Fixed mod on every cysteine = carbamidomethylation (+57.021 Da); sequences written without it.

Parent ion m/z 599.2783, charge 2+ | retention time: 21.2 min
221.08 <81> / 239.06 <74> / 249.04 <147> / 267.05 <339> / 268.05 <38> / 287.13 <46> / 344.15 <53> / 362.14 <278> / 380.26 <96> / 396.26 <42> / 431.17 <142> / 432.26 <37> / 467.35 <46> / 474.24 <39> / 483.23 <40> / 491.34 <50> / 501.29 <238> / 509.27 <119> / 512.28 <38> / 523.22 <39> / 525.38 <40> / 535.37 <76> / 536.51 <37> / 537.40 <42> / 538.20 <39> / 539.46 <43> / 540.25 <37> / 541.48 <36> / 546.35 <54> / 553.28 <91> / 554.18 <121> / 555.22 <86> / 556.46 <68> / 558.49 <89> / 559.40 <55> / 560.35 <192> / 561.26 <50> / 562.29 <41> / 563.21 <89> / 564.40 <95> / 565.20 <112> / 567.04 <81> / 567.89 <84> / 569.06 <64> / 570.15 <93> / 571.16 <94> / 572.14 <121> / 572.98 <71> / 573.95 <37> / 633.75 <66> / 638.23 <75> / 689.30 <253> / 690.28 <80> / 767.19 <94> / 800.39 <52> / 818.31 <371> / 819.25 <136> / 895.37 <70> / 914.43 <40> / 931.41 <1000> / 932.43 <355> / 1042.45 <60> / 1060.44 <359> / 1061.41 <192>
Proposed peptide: HELEEEQQR
Match confidence: high
PTMs: none | Theoretical neutral mass: 1196.5422 Da | Matched intensity: 63% | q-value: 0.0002 | Precursor neutral mass: 1196.542 Da
Peak assignments:
- 431.17: y3 +QQR
- 560.35: y4 +E
- 689.30: y5 +E
- 818.31: y6 +E
- 931.41: y7 +L
- 1060.44: y8 +E
- 267.05: b2 +HE
- 380.26: b3 +L
- 509.27: b4 +E
- 638.23: b5 +E
- 767.19: b6 +E
- 895.37: b7 +Q
- 800.39: y6-H2O
- 914.43: y7-NH3
- 1042.45: y8-H2O
- 249.04: b2-H2O
- 362.14: b3-H2O
- 239.06: a2
- 432.26: y3 M+1
- 561.26: y4 M+1
- 690.28: y5 M+1
- 819.25: y6 M+1
- 932.43: y7 M+1
- 1061.41: y8 M+1

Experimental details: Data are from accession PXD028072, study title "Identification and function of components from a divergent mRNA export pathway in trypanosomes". Biological source: Trypanosoma cruzi Dm28c. Experimental condition: strain: Dm28c; genotype: wild type. Proteolysis was carried out with trypsin. Data were collected on LTQ Orbitrap XL ETD. Expect fragment mass errors of up to 0.5 m/z.